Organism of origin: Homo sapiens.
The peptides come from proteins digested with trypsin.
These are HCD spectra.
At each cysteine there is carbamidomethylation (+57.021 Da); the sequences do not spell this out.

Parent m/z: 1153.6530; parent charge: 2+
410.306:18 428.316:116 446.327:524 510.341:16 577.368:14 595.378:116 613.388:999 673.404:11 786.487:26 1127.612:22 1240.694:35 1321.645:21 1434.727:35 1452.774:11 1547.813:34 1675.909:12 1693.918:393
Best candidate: (+43.01)-ILKSKGLAPDLPEDLYHLIK
Estimated probability: 0.90
Modified residues: carbamylation on the N-terminus | Elemental formula: C107H176N26O30 | Mass error: -5.7 ppm | Protein's organism: Homo sapiens
Ions assigned: 510.34 -> y4; 673.40 -> y5; 786.49 -> y6; 1127.61 -> y9; 1240.69 -> y10; 1452.77 -> y12; 1675.91 -> y15-18; 1693.92 -> y15